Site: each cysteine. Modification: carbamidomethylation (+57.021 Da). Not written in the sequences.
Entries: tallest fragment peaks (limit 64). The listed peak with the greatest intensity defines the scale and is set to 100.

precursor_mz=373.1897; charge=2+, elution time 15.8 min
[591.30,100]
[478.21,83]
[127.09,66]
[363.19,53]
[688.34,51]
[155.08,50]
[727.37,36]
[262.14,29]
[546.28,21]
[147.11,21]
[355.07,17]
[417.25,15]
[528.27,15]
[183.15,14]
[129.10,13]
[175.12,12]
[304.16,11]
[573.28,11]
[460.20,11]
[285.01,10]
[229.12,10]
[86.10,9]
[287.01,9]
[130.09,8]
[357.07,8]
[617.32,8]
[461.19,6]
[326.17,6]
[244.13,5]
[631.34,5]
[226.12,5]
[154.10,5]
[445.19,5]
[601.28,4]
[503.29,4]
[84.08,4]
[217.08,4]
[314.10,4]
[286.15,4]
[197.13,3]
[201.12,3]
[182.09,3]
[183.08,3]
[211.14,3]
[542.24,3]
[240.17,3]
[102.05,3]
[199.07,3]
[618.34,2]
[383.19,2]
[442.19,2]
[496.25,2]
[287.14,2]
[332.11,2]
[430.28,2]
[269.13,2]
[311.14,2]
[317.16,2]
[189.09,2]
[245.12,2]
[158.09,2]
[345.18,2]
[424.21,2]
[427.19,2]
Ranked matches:
  GPIDTDK, 99%
Matched intensity: 66% | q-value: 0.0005 | Species: Drosophila melanogaster | Neutral mass: 744.365 Da | Residues whose order the peaks leave open: G1-P2
Assigned peaks:
y1: 147.11
y2: 262.14
y3: 363.19
y4: 478.21
y5: 591.30
b2: 155.08
b4: 383.19
y1-18: 129.10
y1-17: 130.09
y2-18: 244.13
y2-17: 245.12
y3-18: 345.18
y4-18: 460.20
y4-17: 461.19
y5-18: 573.28
a2: 127.09
a3: 240.17
PI-28 internal: 183.15
DT-28 internal: 189.09
DT-18 internal: 199.07
ID-28 internal: 201.12
PI internal: 211.14
DT internal: 217.08
ID internal: 229.12
DTD-18 internal: 314.10
PID internal: 326.17
DTD internal: 332.11
IDTD internal: 445.19
PIDTD internal: 542.24
immonium K-17: 84.08
immonium L/I: 86.10

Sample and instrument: Sample species: Drosophila melanogaster. Conditions of this sample: strain: S2 cells; material: nuclear extract; extract: immunoprecipitation eluate. Digestion enzyme: trypsin. Run on Orbitrap Fusion Lumos.